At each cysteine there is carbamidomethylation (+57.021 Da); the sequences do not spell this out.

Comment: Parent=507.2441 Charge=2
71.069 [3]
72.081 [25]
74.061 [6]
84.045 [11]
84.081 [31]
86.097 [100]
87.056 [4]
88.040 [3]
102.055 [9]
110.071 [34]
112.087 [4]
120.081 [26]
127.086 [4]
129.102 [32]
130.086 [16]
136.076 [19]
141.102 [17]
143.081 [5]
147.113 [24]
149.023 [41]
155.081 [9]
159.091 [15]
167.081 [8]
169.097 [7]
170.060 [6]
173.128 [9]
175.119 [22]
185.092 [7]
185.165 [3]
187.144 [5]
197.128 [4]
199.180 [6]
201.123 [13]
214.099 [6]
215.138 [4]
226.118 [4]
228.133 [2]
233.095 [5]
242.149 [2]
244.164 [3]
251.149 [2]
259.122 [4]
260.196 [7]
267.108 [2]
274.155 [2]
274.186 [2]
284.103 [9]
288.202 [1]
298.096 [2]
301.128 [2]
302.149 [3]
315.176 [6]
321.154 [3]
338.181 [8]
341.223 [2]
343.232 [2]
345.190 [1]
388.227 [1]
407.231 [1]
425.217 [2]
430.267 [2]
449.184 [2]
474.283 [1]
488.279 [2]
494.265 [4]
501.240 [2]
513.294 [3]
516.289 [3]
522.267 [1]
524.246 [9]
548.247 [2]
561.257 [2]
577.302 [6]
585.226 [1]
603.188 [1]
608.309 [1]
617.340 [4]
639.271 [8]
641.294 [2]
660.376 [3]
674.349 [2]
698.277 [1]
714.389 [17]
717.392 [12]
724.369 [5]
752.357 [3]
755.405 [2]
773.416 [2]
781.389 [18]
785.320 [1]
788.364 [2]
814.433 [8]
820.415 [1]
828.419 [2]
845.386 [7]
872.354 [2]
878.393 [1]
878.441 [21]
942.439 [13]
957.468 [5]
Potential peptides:
* APGFM(+15.99)SM(+15.99)LK | 99%
Modifications: oxidation on M5 and oxidation on M7; Precursor mass error: +1.5 ppm; Matched intensity: 44%; Cleavages seen: 8 of 8; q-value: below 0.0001; Protein's organism: Schistosoma mansoni; Precursor neutral mass: 1012.474 Da; Order taken from the database: none
Fragment assignments:
imm. L/I 86.097
y1-18 129.102
imm. K-17 84.081
imm. F 120.081
y1 147.113
y8-64 878.441
y7-64 781.389
a2 141.102
y1-17 130.086
y8 942.439
y2 260.196
b2 169.097
y7 845.386
y5-64 577.302
y6-64 724.369
b3 226.118
y4 494.265
internal-PGF 302.149
y5^2+ 321.154
y5 641.294
y6 788.364
y4-64 430.267
internal-PGFM(+15.99) 449.184
y3-64 343.232
y3 407.231

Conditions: Sample source (organism): Schistosoma mansoni. Sample details: material: male posterior third (back end); time: adult, 45 days after mouse infection; sex: male. Cleavage enzyme: trypsin.